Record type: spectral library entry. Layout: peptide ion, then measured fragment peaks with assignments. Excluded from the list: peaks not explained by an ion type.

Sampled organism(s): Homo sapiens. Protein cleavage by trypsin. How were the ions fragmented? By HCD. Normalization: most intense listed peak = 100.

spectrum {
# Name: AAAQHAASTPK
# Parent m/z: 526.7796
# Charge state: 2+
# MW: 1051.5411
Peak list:
	110.072 = 41 [immonium H]
	115.086 = 21 [a2]
	129.102 = 39 [y1-H2O]
	143.082 = 60 [b2]
	147.113 = 19 [y1]
	244.166 = 100 [y2]
	356.191 = 28 [y7^2]
	411.712 = 28 [y8-NH3^2]
	455.739 = 17 [y9^2]
	491.258 = 21 [y10^2]
	503.285 = 20 [y5]
	550.271 = 28 [b6]
	574.319 = 39 [y6]
	621.314 = 35 [b7]
	711.380 = 72 [y7]
	791.381 = 22 [b9-H2O]
}
Match probability: 99%

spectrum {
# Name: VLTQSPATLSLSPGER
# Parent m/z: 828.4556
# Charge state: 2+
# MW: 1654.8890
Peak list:
	175.119 = 7 [y1]
	185.165 = 13 [a2]
	213.160 = 11 [b2]
	230.114 = 10 [int. TQ]
	317.148 = 5 [int. TQS]
	458.237 = 15 [y4]
	545.269 = 9 [y5]
	564.305 = 8 [y11^2]
	658.352 = 5 [y6]
	745.387 = 22 [y7]
	858.468 = 11 [y8]
	959.521 = 14 [y9]
	1030.561 = 4 [y10]
	1127.604 = 100 [y11]
	1214.639 = 39 [y12]
	1342.707 = 12 [y13]
	1443.744 = 12 [y14]
}
Match probability: 99%